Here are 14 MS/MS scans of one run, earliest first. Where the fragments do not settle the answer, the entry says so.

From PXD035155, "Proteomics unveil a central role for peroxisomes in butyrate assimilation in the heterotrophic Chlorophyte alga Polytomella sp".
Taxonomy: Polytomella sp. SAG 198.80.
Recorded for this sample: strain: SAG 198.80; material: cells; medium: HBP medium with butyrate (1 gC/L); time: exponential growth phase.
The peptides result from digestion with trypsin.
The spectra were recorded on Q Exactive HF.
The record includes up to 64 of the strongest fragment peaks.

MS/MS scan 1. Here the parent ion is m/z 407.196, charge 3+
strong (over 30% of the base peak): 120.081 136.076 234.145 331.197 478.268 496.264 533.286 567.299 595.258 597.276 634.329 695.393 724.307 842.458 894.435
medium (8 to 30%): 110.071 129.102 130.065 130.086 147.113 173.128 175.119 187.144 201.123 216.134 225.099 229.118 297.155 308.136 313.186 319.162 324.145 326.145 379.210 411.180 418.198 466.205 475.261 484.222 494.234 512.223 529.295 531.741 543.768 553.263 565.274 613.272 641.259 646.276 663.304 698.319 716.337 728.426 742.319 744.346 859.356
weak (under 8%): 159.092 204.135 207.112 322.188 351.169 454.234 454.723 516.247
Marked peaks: 110.071 [H immonium], 120.081 [F immonium], 129.102 [y1-H2O], 130.086 [y1-NH3], 147.113 [y1], 159.092 [W immonium], 216.134 [y2-H2O], 234.145 [y2], 308.136 [b3-H2O], 313.186 [y3-H2O], 326.145 [b3], 331.197 [y3], 411.180 [int SHW], 478.268 [y4], 512.223 [b4], 516.247 [y8^2+], 595.258 [b5-H2O], 613.272 [b5], 724.307 [b6-H2O], 742.319 [b6], 894.435 [y7]
Proposed peptide: TSHWTEFPSK
Conf.: 0.99
Modified residues: none

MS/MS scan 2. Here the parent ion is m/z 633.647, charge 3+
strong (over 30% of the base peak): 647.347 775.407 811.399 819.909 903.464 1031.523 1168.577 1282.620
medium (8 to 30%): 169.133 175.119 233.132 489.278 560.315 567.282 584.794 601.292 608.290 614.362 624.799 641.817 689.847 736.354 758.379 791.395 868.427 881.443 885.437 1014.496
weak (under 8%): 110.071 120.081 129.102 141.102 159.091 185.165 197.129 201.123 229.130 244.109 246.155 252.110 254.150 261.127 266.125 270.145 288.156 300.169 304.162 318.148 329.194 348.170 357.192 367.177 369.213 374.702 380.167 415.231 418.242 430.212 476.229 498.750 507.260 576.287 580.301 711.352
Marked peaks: 110.071 [H immonium], 159.091 [W immonium], 175.119 [y1], 197.129 [b2-CH4SO], 229.130 [y2-NH3], 233.132 [a2], 244.109 [int GW], 246.155 [y2], 252.110 [int NH], 254.150 [b3-CH4SO], 261.127 [b2], 266.125 [int HQ], 300.169 [y3-NH3], 318.148 [b3], 357.192 [int IGW], 380.167 [int NHQ], 418.242 [y4], 489.278 [y5], 507.260 [y10-H2O^2+], 560.315 [y6], 576.287 [y11-NH3^2+], 584.794 [y11^2+], 641.817 [y12^2+], 647.347 [y7], 689.847 [y13-NH3^2+], 758.379 [y8-NH3], 775.407 [y8], 791.395 [y14^2+], 811.399 [y15-NH3^2+], 819.909 [y15^2+], 903.464 [y9], 1014.496 [y10-NH3], 1031.523 [y10], 1168.577 [y11], 1282.620 [y12]
Proposed peptide: M[Oxidation]IGWLNHQQQSAATAAR
Conf.: 0.99
Modified residues: oxidation on M1

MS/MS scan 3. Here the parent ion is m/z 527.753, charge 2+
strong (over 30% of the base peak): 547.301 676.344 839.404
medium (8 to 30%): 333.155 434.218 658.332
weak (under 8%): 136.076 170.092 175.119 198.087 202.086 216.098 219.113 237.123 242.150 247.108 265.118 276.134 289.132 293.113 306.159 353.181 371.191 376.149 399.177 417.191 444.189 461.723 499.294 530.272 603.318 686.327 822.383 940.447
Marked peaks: 136.076 [Y immonium], 175.119 [y1], 198.087 [b3-H2O], 216.098 [b3], 237.123 [int TY-CO], 242.150 [int LQ], 247.108 [int TY-H2O], 265.118 [int TY], 289.132 [y2-NH3], 293.113 [int YE], 306.159 [y2], 353.181 [int ELQ-H2O], 371.191 [int ELQ], 417.191 [y3-NH3], 434.218 [y3], 461.723 [y7-H2O^2+], 530.272 [y4-NH3], 547.301 [y4], 658.332 [y5-H2O], 676.344 [y5], 822.383 [y6-NH3], 839.404 [y6], 940.447 [y7]
Proposed peptide: GGTYELQMR
Conf.: 0.99
Modified residues: none

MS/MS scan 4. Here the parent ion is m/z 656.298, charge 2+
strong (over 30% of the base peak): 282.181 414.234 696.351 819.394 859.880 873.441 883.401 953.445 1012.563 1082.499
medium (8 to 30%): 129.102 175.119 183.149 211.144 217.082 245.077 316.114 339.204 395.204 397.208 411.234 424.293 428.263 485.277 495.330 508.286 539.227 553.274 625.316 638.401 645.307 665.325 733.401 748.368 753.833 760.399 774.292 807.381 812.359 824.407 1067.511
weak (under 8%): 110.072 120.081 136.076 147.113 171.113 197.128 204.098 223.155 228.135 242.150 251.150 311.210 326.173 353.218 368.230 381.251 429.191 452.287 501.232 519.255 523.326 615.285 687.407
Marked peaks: 120.081 [F immonium], 129.102 [y1-H2O], 147.113 [y1], 217.082 [a2], 245.077 [b2], 316.114 [b3], 501.232 [y4-NH3], 665.325 [y5], 812.359 [y6], 819.394 [y7-CH4SO], 883.401 [y7], 1067.511 [y9]
Proposed peptide: DEALAM[Oxidation]FQENK
Conf.: 0.99
Modified residues: oxidation on M6

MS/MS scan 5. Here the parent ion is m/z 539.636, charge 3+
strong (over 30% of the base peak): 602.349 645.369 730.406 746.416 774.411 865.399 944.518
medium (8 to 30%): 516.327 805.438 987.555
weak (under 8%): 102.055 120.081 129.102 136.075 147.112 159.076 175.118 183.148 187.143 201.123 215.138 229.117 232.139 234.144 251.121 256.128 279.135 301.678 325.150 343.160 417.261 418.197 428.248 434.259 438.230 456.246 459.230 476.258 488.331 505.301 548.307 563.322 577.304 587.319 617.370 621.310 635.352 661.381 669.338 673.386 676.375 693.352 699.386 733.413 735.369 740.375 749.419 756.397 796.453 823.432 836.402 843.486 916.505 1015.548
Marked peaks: 102.055 [E immonium], 120.081 [F immonium], 129.102 [y1-H2O], 147.112 [y1], 159.076 [int AS], 201.123 [int SI], 229.117 [int VE], 256.128 [int PAS], 301.678 [y6^2+], 343.160 [int PASS], 417.261 [b3], 434.259 [y4], 456.246 [int PASSI], 488.331 [a4], 505.301 [y5], 516.327 [b4], 602.349 [y6], 617.370 [a5], 645.369 [b5], 673.386 [y7], 730.406 [y8], 746.416 [a6], 756.397 [b6-H2O], 774.411 [b6], 843.486 [y9], 944.518 [b8], 987.555 [a9], 1015.548 [b9]
Proposed peptide: RIFVEELGAPASSIK
Conf.: 0.99
Modified residues: none

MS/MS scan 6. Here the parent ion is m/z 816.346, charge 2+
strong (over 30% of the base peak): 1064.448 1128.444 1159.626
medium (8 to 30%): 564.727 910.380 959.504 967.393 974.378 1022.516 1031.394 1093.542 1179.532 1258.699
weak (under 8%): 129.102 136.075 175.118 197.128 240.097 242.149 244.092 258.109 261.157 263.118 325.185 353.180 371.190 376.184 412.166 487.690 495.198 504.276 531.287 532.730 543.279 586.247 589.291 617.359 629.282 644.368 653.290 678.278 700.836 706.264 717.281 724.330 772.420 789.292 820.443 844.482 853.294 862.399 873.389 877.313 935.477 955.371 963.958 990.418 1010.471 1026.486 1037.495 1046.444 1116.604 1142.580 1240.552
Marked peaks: 129.102 [y1-H2O], 136.075 [Y immonium], 242.149 [b3], 376.184 [int LFD], 487.690 [y7^2+], 532.730 [y9-CH4SO^2+], 564.727 [y9^2+], 586.247 [y4], 653.290 [y5-CH4SO], 706.264 [int PGPC[Carbamidomethyl]MY], 717.281 [y5], 877.313 [y6], 910.380 [y7-CH4SO], 967.393 [y8-CH4SO], 974.378 [y7], 1031.394 [y8], 1046.444 [b10], 1064.448 [y9-CH4SO], 1128.444 [y9]
Proposed peptide: GALFDPGPC[Carbamidomethyl]MYM[Oxidation]EK
Conf.: 0.98
Modified residues: carbamidomethylation on C9 and oxidation on M12

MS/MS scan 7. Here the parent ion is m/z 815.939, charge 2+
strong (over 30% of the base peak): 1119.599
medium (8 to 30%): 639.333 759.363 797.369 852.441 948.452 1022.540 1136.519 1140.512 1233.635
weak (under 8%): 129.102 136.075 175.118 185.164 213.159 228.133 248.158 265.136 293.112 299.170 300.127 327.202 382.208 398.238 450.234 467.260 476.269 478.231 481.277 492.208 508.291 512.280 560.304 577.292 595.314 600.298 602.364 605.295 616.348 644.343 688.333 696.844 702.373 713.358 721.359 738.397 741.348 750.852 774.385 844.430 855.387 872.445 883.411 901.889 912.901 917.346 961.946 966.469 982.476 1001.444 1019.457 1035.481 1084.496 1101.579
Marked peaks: 129.102 [y1-H2O], 136.075 [Y immonium], 185.164 [a2], 213.159 [b2], 228.133 [int LN], 248.158 [y2], 299.170 [int LNA], 300.127 [int NAN], 327.202 [b3], 382.208 [int NPGI], 398.238 [b4], 476.269 [y4], 481.277 [int PGINV], 492.208 [int NVYD], 512.280 [b5], 560.304 [y10^2+], 639.333 [y5], 738.397 [y6], 852.441 [y7], 1022.540 [y9], 1101.579 [y10-H2O], 1119.599 [y10], 1233.635 [y11]
Proposed peptide: VLNANPGINVYDITK
Conf.: 0.99
Modified residues: none

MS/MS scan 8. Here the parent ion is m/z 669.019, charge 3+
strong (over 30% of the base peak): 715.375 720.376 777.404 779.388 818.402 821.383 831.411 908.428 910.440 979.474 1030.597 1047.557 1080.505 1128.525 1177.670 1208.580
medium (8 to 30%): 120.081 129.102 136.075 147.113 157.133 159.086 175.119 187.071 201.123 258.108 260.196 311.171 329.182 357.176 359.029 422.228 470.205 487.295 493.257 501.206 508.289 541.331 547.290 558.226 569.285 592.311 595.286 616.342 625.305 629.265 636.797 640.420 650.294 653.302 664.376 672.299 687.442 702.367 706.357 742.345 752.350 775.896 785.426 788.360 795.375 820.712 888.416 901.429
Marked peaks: 120.081 [F immonium], 129.102 [y1-H2O], 147.113 [y1], 187.071 [b2], 258.108 [b3], 260.196 [y2], 329.182 [a4], 357.176 [b4], 541.331 [y5-H2O], 687.442 [y6]
Proposed peptide: ADAVVDQEFTEIKLADLK
Conf.: 0.90
Modified residues: none

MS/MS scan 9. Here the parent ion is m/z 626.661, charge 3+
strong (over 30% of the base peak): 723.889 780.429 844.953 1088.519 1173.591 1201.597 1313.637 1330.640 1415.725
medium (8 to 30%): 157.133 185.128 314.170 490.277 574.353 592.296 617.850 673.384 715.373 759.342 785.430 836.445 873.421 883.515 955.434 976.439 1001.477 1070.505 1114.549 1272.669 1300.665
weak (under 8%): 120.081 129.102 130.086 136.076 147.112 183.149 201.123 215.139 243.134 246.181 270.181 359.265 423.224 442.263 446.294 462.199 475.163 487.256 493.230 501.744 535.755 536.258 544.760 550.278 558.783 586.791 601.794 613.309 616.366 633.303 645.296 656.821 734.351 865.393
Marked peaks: 129.102 [y1-H2O], 130.086 [y1-NH3], 147.112 [y1], 442.263 [y9^2+], 462.199 [b4], 616.366 [y6], 673.384 [y7], 883.515 [y9]
Proposed peptide: SVQM[Oxidation]IMTSTPIGAVEGLK
Conf.: 0.80
Also possible: SVQMIM[Oxidation]TSTPIGAVEGLK (prob. 0.05)
Same sequence; the site is what is uncertain.

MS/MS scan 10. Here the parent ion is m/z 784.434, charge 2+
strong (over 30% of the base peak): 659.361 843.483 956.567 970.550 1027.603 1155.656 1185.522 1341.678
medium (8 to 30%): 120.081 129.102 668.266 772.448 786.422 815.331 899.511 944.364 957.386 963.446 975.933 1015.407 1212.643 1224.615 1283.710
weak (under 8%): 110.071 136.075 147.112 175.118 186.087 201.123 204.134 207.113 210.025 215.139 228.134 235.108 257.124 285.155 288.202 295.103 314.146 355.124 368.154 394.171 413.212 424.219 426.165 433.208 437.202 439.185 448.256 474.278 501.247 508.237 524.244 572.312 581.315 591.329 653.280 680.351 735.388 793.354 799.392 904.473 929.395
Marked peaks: 129.102 [a2], 175.118 [y1], 186.087 [int GQ], 257.124 [int QQ], 285.155 [b3], 288.202 [y2], 314.146 [int GQQ], 413.212 [b4], 474.278 [y3], 524.244 [b5-NH3], 659.361 [y5], 772.448 [y6], 843.483 [y7], 956.567 [y8], 1027.603 [y9], 1155.656 [y10], 1283.710 [y11]
Proposed peptide: VGQQQALALGQWLR
Conf.: 0.99
Modified residues: none

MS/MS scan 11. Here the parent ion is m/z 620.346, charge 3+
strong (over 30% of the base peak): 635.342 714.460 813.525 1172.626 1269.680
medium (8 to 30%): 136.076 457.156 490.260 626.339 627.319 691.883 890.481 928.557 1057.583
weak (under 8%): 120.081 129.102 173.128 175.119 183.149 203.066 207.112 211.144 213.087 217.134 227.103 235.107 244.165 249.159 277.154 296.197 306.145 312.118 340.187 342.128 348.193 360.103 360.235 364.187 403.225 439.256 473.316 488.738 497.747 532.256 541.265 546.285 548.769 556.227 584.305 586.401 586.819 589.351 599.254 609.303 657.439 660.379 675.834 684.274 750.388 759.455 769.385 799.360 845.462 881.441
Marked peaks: 136.076 [Y immonium], 173.128 [a2], 175.119 [y1], 183.149 [int LP-CO], 211.144 [int LP], 213.087 [int PD], 249.159 [int LY-CO], 277.154 [int LY], 296.197 [b3-H2O], 342.128 [int PDE], 360.103 [int DED], 360.235 [y3], 364.187 [int SLY], 457.156 [int PDED], 473.316 [y4], 556.227 [int PDEDV], 586.401 [y5], 586.819 [y11^2+], 626.339 [y12-H2O^2+], 635.342 [y12^2+], 657.439 [y6], 691.883 [y13^2+], 714.460 [y7], 813.525 [y8], 928.557 [y9], 1172.626 [y11], 1269.680 [y12]
Proposed peptide: LSLYLPDEDVGAILGKR
Conf.: 0.99
Modified residues: none

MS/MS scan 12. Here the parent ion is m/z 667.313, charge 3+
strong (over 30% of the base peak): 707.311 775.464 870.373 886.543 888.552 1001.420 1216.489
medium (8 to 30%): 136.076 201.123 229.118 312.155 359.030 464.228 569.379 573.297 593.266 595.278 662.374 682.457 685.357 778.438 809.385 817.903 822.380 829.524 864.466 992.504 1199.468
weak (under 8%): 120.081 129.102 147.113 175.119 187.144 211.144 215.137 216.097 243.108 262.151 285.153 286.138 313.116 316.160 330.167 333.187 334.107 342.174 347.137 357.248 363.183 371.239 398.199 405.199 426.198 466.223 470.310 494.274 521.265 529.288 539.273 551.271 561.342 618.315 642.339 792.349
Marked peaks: 136.076 [Y immonium], 175.119 [y1], 187.144 [int LT-CO], 201.123 [a2], 215.137 [int LT], 216.097 [int SQ], 229.118 [b2], 243.108 [int NGA], 262.151 [y2], 285.153 [int LNG], 312.155 [b3-H2O], 316.160 [y3-NH3], 330.167 [b3], 333.187 [y3], 342.174 [int NGAV], 347.137 [int SQM], 464.228 [y4], 539.273 [b5-H2O], 593.266 [y5], 685.357 [b7], 707.311 [y6], 870.373 [y7], 1001.420 [y8], 1199.468 [y10-NH3], 1216.489 [y10]
Proposed peptide: DLTLNGAVSQMYNEMASR
Conf.: 0.99
Modified residues: none
Likely also present: SMDLGFLVVPVR, 2+, precursor 666.87. Ions: 334.107 [b3], 371.239 [y3], 470.310 [y4], 569.379 [y5], 682.457 [y6], 829.524 [y7]

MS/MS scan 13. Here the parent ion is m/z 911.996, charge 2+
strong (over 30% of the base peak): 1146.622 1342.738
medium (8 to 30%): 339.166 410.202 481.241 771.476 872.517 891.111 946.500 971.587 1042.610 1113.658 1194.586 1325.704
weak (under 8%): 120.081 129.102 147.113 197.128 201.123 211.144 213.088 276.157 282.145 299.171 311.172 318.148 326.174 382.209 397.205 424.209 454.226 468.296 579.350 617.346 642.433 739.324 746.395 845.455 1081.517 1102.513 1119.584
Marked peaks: 129.102 [y1-H2O], 147.113 [y1], 197.128 [a2], 201.123 [int SL], 276.157 [y2], 282.145 [b3], 299.171 [int IGGA], 311.172 [a4], 339.166 [b4], 382.209 [a5], 410.202 [b5], 481.241 [b6], 617.346 [y5], 746.395 [y6], 845.455 [y7], 946.500 [y8], 1146.622 [y10], 1325.704 [y12-NH3], 1342.738 [y12]
Proposed peptide: [Gln->pyro-Glu]-QIGGAAPVSLTVEEVLEK
Conf.: 0.99
Modified residues: cyclisation to pyroglutamate on the N-terminus

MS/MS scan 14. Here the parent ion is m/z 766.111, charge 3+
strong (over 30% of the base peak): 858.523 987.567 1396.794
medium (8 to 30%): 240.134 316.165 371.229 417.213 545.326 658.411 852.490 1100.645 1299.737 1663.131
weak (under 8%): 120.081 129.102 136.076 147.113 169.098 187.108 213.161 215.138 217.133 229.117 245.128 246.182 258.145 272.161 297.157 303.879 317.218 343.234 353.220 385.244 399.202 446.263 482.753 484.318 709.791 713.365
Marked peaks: 120.081 [F immonium], 129.102 [y1-H2O], 147.113 [y1], 169.098 [b2-H2O], 187.108 [b2], 213.161 [int IV], 217.133 [int PF-CO], 229.117 [int VE], 240.134 [b3-H2O], 245.128 [int PF], 246.182 [y2], 258.145 [b3], 272.161 [int SAI], 297.157 [int PAQ], 316.165 [int PFA], 317.218 [y3], 343.234 [a4], 353.220 [b4-H2O], 371.229 [b4], 385.244 [int SAII], 417.213 [int PFAT], 446.263 [y4], 484.318 [b5], 545.326 [y5], 658.411 [y6], 858.523 [y8], 987.567 [y9], 1100.645 [y10], 1299.737 [y12], 1396.794 [y13]
Proposed peptide: VSAIIPFATPAQIESLIVEAVK
Conf.: 0.99
Modified residues: none